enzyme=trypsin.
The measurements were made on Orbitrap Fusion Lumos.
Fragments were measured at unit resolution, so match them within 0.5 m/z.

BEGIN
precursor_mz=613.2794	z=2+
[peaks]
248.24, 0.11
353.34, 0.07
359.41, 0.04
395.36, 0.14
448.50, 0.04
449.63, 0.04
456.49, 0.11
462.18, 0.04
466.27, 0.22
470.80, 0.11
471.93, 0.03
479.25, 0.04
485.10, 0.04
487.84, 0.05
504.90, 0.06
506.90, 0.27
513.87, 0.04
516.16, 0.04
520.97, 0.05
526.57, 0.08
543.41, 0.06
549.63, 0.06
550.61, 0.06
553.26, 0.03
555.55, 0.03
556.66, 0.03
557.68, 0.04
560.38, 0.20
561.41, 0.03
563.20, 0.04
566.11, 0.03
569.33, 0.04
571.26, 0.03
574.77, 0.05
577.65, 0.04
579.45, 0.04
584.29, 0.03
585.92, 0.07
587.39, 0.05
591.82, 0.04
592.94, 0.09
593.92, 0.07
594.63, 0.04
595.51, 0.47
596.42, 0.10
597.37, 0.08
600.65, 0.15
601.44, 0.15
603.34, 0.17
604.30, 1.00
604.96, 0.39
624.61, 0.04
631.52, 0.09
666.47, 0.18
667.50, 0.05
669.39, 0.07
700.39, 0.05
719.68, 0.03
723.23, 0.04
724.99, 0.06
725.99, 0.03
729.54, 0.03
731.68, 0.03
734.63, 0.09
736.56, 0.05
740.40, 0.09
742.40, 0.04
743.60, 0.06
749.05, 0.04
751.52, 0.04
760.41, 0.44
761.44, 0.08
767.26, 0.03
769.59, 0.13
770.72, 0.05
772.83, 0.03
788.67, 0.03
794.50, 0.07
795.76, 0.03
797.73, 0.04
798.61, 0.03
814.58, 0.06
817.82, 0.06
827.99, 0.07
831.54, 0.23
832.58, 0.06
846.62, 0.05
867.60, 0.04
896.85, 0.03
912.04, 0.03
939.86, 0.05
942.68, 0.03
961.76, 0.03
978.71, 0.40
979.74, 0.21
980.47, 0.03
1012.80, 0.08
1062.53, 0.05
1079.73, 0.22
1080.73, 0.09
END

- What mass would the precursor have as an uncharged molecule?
  Computed: 1224.544 Da. Method: (m/z − 1.00728) × 2.

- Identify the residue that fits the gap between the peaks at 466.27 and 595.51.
  The residue matching the gap of 129.24 is glutamate (E), residue mass 129.04.

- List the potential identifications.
  NGM(ox)LQAEAFTQ, 99%

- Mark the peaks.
  248.24 y2 +TQ | 395.36 y3 +F | 466.27 y4 +A | 595.51 y5 +E | 666.47 y6 +A | 794.50 y7 +Q | 560.38 b5 | 631.52 b6 +A | 760.41 b7 +E | 831.54 b8 +A | 978.71 b9 +F | 1079.73 b10 +T | 543.41 b5-NH3 | 742.40 b7-H2O | 814.58 b8-NH3 | 604.30 p-H2O++ | 561.41 b5 M+1 | 596.42 y5 M+1 | 667.50 y6 M+1 | 761.44 b7 M+1 | 832.58 b8 M+1 | 979.74 b9 M+1 | 1080.73 b10 M+1

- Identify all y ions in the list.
  y2, y3, y4, y5, y6 and y7.